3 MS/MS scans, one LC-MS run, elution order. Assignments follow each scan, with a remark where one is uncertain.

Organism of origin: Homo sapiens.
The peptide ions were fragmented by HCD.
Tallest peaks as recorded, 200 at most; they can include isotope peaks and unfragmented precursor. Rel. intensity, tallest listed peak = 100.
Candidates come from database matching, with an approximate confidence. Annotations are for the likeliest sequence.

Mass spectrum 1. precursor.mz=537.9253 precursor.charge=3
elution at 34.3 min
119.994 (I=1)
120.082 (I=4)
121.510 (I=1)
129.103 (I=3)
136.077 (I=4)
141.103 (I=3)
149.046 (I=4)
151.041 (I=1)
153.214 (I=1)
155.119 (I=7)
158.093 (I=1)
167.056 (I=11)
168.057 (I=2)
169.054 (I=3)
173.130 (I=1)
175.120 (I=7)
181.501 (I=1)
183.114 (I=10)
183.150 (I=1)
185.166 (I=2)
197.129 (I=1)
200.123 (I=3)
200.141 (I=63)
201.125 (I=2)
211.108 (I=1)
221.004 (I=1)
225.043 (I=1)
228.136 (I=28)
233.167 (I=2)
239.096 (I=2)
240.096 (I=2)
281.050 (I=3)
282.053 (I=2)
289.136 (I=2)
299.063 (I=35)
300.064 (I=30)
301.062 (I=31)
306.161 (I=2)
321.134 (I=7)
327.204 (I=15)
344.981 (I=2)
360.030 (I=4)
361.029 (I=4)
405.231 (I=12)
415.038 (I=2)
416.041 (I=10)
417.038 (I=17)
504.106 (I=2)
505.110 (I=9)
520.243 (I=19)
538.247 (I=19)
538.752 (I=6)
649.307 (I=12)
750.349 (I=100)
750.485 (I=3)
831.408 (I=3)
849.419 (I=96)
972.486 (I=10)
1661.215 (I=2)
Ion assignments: 175.12 -> y1, 306.16 -> y2, 405.23 -> y3, 649.31 -> y5, 750.35 -> y6, 849.42 -> y7, 158.09 -> y1-NH3, 289.14 -> y2-NH3, 831.41 -> y7-H2O, 173.13 -> internal VT-CO, 183.11 -> internal VT-H2O, 200.14 -> internal NL-CO, 201.13 -> internal VT, 228.14 -> internal NL, 327.20 -> internal NLV, 136.08 -> imm. Y
Proposed sequence: [+42.0106]-DYSKNLVTEDVMR
Conf.: 90%
Mods: acetylation on the N-terminus
Mass error: -4.3 ppm
Observed mass: 1610.754 Da

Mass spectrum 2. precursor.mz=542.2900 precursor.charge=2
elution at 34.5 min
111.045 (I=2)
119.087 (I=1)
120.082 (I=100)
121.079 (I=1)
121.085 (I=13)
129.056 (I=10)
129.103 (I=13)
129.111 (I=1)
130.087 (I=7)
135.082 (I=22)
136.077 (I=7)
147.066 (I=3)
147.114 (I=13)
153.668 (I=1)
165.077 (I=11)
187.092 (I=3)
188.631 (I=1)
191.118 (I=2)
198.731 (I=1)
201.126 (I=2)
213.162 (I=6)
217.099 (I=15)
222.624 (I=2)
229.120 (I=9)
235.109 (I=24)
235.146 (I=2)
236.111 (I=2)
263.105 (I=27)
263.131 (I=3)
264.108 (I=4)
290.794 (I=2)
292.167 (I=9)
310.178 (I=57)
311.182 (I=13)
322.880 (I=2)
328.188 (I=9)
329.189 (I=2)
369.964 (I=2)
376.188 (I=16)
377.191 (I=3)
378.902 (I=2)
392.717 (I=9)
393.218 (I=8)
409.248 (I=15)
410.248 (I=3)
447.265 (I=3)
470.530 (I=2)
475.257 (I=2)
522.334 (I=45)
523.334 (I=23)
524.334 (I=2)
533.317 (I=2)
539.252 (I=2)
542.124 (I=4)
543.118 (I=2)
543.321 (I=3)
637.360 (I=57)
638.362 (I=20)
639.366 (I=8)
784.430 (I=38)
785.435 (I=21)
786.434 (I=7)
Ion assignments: 147.11 -> y1, 310.18 -> y2, 409.25 -> y3, 522.33 -> y4, 637.36 -> y5, 784.43 -> y6, 392.72 -> y6++, 129.10 -> y1-H2O, 130.09 -> y1-NH3, 292.17 -> y2-H2O, 201.13 -> internal DL-CO, 213.16 -> internal LV, 229.12 -> internal DL, 235.11 -> internal FD-CO, 263.11 -> internal FD, 328.19 -> internal DLV, 376.19 -> internal FDL, 475.26 -> internal FDLV, 120.08 -> imm. F, 136.08 -> imm. Y, 121.09 -> imm. F isotope, 236.11 -> internal FD-CO isotope, 264.11 -> internal FD isotope, 311.18 -> y2 isotope, 329.19 -> internal DLV isotope, 377.19 -> internal FDL isotope, 393.22 -> y6++ isotope, 410.25 -> y3 isotope, 523.33 -> y4 isotope, 524.33 -> y4 2nd isotope, 638.36 -> y5 isotope, 639.37 -> y5 2nd isotope, 785.44 -> y6 isotope, 786.43 -> y6 2nd isotope
Proposed sequence: [+42.0106]-EKFDLVYK
Conf.: 80%
Not ruled out: EK[+42.0106]FDLVYK (10%)
Observed mass: 1082.565 Da

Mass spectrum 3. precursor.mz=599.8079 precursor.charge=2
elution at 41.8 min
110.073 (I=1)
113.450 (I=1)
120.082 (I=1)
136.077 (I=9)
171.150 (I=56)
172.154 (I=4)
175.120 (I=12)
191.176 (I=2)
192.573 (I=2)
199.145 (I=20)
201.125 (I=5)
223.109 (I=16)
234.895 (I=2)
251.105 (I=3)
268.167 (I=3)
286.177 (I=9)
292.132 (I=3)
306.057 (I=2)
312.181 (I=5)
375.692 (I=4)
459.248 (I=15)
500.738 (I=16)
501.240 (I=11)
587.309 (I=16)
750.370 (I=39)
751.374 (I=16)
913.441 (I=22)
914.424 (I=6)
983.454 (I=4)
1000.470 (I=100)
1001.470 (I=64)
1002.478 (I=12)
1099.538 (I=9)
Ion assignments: 175.12 -> y1, 312.18 -> y2, 459.25 -> y3, 587.31 -> y4, 750.37 -> y5, 375.69 -> y5++, 913.44 -> y6, 1000.47 -> y7, 500.74 -> y7++, 1099.54 -> y8, 199.15 -> b2, 286.18 -> b3, 983.45 -> y7-NH3, 268.17 -> b3-H2O, 171.15 -> a2, 223.11 -> internal SY-CO, 251.11 -> internal SY, 292.13 -> internal YQ, 110.07 -> imm. H, 120.08 -> imm. F, 136.08 -> imm. Y, 172.15 -> a2 isotope, 501.24 -> y7++ isotope, 751.37 -> y5 isotope, 1001.47 -> y7 isotope, 1002.48 -> y7 2nd isotope
Proposed sequence: VVSYYQFHR
Conf.: 99%
Mods: none
Mass error: +6.8 ppm
Observed mass: 1197.601 Da